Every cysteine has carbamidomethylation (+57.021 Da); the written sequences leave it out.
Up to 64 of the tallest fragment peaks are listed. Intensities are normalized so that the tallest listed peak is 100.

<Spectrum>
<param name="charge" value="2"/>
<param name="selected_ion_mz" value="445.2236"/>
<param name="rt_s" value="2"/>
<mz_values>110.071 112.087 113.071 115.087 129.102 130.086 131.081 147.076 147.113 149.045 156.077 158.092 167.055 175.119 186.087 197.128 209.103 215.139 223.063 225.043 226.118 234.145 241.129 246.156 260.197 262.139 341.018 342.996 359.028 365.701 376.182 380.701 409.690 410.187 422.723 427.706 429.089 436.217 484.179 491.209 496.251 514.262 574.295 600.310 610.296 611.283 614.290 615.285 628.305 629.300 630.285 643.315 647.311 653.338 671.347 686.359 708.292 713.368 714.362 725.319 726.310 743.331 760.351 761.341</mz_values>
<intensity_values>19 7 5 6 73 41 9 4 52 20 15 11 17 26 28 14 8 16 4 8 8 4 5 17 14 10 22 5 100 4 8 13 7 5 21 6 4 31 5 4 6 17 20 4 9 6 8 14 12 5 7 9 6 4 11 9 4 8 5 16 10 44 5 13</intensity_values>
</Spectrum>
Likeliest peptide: ELRDNDK
Posterior probability: 0.99
Modified residues: none | Molecular formula: C35H60N12O15 | Intensity explained: 43% | From protein: Alpha-enolase (ENO1, Q9XSJ4) | Taxon: Bos taurus | Specificity: one end was not made by the enzyme
Annotation: {"immonium R-17": 112.087, "y1-18": 129.102, "y1-17": 130.086, "y1": 147.113, "a2": 215.139, "y2": 262.139, "y3": 376.182, "y6^2": 380.701, "precursor-18^2": 436.217, "y4": 491.209, "b4-18": 496.251, "b4": 514.262, "a5": 600.310, "b5-18": 610.296, "b5-17": 611.283, "b5": 628.305, "y5-18": 629.300, "y5-17": 630.285, "y5": 647.311, "b6-18": 725.319, "b6-17": 726.310, "b6": 743.331}

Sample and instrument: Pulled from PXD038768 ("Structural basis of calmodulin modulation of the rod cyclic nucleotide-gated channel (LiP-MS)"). Species sampled: Bos taurus. The sample: material: rod outer segment membranes. Protease: trypsin. Which instrument and fragmentation? Orbitrap Exploris 480 and HCD.